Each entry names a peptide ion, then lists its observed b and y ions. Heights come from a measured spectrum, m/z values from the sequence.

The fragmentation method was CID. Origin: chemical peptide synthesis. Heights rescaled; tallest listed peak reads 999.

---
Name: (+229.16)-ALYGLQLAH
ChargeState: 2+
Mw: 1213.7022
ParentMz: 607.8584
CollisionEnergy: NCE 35
mz_values: [227.114,301.207,340.198,401.216,414.291,468.257,577.355,581.341,634.376,638.362,747.460,801.425,875.519,914.509,988.603,1059.640]
intensity_values: [90,30,60,30,40,20,90,20,240,20,160,30,480,20,360,999]
ion: ["y(2)","b(1)","y(3)","y(7)(2+)","b(2)","y(4)","b(3)","y(5)","b(4)","y(6)","b(5)","y(7)","b(6)","y(8)","b(7)","b(8)"]

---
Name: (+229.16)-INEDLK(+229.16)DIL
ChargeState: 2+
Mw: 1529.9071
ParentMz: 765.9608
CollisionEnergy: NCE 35
mz_values: [343.254,457.297,586.340,643.871,700.414,701.367,717.471,814.451,830.555,945.582,1074.624,1188.667]
intensity_values: [30,20,120,999,190,230,20,20,170,40,10,70]
ion: ["b(1)","b(2)","b(3)","b(7)(2+)","b(8)(2+)","b(4)","y(4)","b(5)","y(5)","y(6)","y(7)","y(8)"]

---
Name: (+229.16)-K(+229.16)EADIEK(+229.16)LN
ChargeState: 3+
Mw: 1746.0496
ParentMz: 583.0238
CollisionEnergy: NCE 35
mz_values: [294.218,302.205,358.739,394.258,423.268,451.771,480.782,508.313,516.300,572.834,603.403,716.471,732.445,751.463,787.508,808.005,845.529,902.535,960.556,1031.593]
intensity_values: [20,20,120,60,20,999,20,60,50,120,40,30,40,60,210,30,150,20,10,20]
ion: ["b(1)(2+)","y(3)(2+)","b(2)(2+)","b(3)(2+)","y(5)(2+)","b(4)(2+)","y(6)(2+)","b(5)(2+)","y(7)(2+)","b(6)(2+)","y(3)","b(2)","y(4)","b(7)(2+)","b(3)","b(8)(2+)","y(5)","b(4)","y(6)","y(7)"]

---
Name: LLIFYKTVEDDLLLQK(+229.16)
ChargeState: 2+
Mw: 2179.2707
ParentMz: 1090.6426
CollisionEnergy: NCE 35
mz_values: [376.276,487.328,489.805,504.334,554.326,601.845,617.418,650.391,651.379,669.353,701.903,725.895,730.502,778.486,782.437,838.979,843.586,847.482,879.534,903.008,921.017,958.613,977.559,978.602,1034.101,1073.640,1107.645,1202.683,1222.672,1301.751,1337.699,1402.799,1450.783,1530.894,1563.867,1693.957,1805.010,1954.110]
intensity_values: [809,60,110,40,40,90,809,20,40,999,120,60,569,40,60,80,500,170,729,220,90,170,150,220,200,779,70,20,100,549,539,30,579,50,470,40,400,20]
ion: ["y(1)","b(4)","b(8)(2+)","y(2)","b(9)(2+)","y(8)(2+)","y(3)","b(5)","y(9)(2+)","b(11)(2+)","y(10)(2+)","b(12)(2+)","y(4)","b(6)","b(13)(2+)","b(14)(2+)","y(5)","y(12)(2+)","b(7)","b(15)(2+)","y(13)(2+)","y(6)","y(14)(2+)","b(8)","y(15)(2+)","y(7)","b(9)","y(8)","b(10)","y(9)","b(11)","y(10)","b(12)","y(11)","b(13)","y(12)","b(15)","y(14)"]